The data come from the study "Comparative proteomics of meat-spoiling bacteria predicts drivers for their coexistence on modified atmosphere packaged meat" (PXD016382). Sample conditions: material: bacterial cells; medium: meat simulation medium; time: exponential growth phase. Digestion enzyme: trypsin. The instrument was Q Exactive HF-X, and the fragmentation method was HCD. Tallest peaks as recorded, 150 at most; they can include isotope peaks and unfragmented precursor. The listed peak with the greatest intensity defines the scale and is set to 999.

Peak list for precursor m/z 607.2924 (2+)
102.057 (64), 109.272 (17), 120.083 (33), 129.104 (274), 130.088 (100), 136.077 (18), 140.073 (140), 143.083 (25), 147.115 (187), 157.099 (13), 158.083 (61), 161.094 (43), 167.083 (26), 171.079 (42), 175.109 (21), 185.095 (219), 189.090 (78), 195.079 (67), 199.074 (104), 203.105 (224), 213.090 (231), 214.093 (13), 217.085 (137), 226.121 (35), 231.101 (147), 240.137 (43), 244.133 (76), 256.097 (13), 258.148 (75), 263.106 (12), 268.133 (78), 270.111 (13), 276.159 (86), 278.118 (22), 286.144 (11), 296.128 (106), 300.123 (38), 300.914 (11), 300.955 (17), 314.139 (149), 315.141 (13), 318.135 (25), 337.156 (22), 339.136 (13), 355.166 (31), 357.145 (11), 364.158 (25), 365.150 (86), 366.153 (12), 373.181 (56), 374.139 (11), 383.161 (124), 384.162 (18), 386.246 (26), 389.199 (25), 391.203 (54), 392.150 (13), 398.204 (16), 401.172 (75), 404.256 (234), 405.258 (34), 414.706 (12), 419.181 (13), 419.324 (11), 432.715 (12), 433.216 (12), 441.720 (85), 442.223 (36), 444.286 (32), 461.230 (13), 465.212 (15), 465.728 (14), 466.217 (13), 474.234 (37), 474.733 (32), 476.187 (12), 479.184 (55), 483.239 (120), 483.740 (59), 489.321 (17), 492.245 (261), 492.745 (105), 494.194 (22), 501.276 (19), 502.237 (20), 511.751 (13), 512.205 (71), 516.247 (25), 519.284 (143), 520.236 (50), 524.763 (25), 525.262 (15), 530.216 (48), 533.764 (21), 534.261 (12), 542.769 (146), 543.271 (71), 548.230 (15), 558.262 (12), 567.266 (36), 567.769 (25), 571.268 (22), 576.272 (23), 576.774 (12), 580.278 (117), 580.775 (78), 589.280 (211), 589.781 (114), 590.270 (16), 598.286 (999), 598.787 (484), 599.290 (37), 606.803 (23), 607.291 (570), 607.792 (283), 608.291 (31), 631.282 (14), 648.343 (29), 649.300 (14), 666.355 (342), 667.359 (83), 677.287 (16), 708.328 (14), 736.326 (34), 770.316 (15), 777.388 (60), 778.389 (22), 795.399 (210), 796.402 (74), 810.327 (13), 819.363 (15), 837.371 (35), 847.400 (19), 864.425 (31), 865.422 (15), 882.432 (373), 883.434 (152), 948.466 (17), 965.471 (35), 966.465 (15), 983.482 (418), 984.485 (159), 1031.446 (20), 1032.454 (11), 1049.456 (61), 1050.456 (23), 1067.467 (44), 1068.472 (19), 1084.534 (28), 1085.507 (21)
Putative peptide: ETTSEFDKEK (99%)
Mods: none | Molecular formula: C51H80N12O22 | Error: +15.8 ppm | Explained intensity: 76% | Bonds covered: 9 of 9 | Protein match: Chaperonin GroEL (groL, A0A5F0MH59) | Protein positions: 353-362 | Taxon: Carnobacterium divergens | Precursor neutral mass: 1212.570 Da
Ion assignments: 598.286 prec-H2O++, 607.291 prec++, 598.787 prec-H2O++ iso1, 983.482 y8, 882.432 y7, 666.355 y5, 607.792 prec++ iso1, 129.104 y1-H2O, 492.245 y8++, 404.256 y3, 213.090 b2-H2O, 203.105 a2, 795.399 y6, 147.115 y1, 984.485 y8 iso1, 883.434 y7 iso1, 314.139 b3-H2O, 231.101 b2, 542.769 y9++, 519.284 y4, 217.085 internal SE, 483.239 y8-H2O++, 492.745 y8++ iso1, 199.074 internal SE-H2O, 130.088 y1-NH3, 276.159 y2, 441.720 y7++, 667.359 y5 iso1, 189.090 internal TS, 244.133 internal DK, 258.148 y2-H2O, 401.172 b4-H2O, 796.402 y6 iso1, 543.271 y9++ iso1, 102.057 a1, 1049.456 b9-H2O, 777.388 y6-H2O, 483.740 y8-H2O++ iso1, 479.184 internal SEFD, 391.203 internal FDK, 530.216 b5-H2O, 1067.467 b9, 161.094 internal TS-CO, 171.079 internal TS-H2O, 300.123 internal TSE-H2O, 599.290 prec-H2O++ iso2, 442.223 y7++ iso1, 965.471 y8-H2O, 405.258 y3 iso1, 120.083 F immonium, 864.425 y7-H2O, 608.291 prec++ iso2, 648.343 y5-H2O, 1084.534 y9, 386.246 y3-H2O, 389.199 y6-H2O++, 364.158 internal SEF, 318.135 internal TSE, 1050.456 b9-H2O iso1, 778.389 y6-H2O iso1, 533.764 y9-H2O++, 1068.472 b9 iso1, 501.276 y4-H2O, 398.204 y6++, 677.287 b6-H2O, 865.422 y7-H2O iso1, 548.230 b5, 810.327 b7, 419.181 b4, 315.141 b3-H2O iso1, 392.150 internal EFD, 214.093 b2-H2O iso1, 534.261 y9-H2O++ iso1, 433.216 y7-H2O++ iso1, 432.715 y7-H2O++, 263.106 internal FD, 374.139 internal EFD-H2O